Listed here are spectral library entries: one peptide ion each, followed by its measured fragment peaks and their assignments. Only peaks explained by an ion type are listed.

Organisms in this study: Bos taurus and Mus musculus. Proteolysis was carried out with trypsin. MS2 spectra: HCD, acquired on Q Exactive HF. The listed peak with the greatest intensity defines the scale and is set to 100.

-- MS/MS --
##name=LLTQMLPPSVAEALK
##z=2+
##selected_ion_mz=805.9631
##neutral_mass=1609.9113
idx | Product m/z | RelativeIntensity | ion
:--- | :--- | :--- | :---
1 | 911.517 | 100 | y9
2 | 230.113 | 21 | internal TQ
3 | 1024.605 | 15 | y10
4 | 227.175 | 14 | b2
5 | 361.153 | 13 | internal TQM
6 | 199.180 | 11 | a2
7 | 814.472 | 11 | y8
8 | 581.293 | 9 | internal PPSVAE
9 | 474.236 | 8 | internal LTQM
10 | 531.311 | 7 | y5
11 | 343.196 | 7 | internal LTQ
12 | 587.320 | 6 | b5
13 | 1155.642 | 6 | y11
14 | 381.213 | 6 | internal PPSV
15 | 245.131 | 5 | internal ML
16 | 452.250 | 5 | internal PPSVA
17 | 893.512 | 5 | y9-H2O
18 | 569.313 | 5 | b5-H2O
19 | 373.187 | 4 | internal QML
20 | 260.105 | 4 | internal QM
21 | 325.187 | 4 | internal LTQ-H2O
22 | 460.275 | 4 | y4
23 | 310.210 | 3 | b3-H2O
24 | 328.221 | 3 | b3
25 | 570.293 | 3 | b5-NH3
26 | 438.272 | 3 | b4-H2O
27 | 717.412 | 3 | y7
P(correct): 0.99